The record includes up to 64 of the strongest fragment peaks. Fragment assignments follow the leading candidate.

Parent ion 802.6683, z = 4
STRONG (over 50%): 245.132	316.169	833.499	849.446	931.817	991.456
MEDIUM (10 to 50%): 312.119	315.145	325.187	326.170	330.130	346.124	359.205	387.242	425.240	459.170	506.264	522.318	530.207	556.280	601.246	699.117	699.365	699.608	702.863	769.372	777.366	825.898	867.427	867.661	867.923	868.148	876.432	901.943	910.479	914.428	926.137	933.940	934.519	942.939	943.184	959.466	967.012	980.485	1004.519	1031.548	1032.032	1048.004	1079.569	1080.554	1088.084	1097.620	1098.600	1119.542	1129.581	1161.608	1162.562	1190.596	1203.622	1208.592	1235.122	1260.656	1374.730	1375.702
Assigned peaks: b2 (245.132), b3 (316.169), internal PNL (325.187), y6 (777.366), y7 (876.432), y24³⁺ (931.817), y17²⁺ (967.012), y8 (1004.519), y18²⁺ (1031.548), y19-NH3²⁺ (1079.569), y19²⁺ (1088.084), y9 (1119.542), b10-NH3 (1129.581), y20²⁺ (1161.608), y10 (1190.596), y21²⁺ (1235.122)
Best match: LMAVPNLFM(+15.99)LETVDSVKLADKVNSSWQR
Estimated probability: 0.90
Alternatives: none found
Elemental formula: C142H231N37O43S2; Bond coverage: 13 of 27; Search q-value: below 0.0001; Species: Homo sapiens; Neutral mass: 3206.644 Da; Order not fixed by the main ion series: L1-M2, P5-L7, T12-L18, N23-R28

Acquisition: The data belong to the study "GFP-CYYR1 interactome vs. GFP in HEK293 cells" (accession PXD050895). Taxonomy: Homo sapiens. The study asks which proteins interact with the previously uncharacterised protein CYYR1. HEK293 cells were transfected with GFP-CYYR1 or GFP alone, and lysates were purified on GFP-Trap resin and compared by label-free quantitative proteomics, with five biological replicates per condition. Conditions of this sample: strain: HEK293; material: cell lysate; extract: GFP-Trap affinity pull-down. Proteolysis was carried out with trypsin. Spectra were acquired by HCD fragmentation; the instrument was Q Exactive HF-X.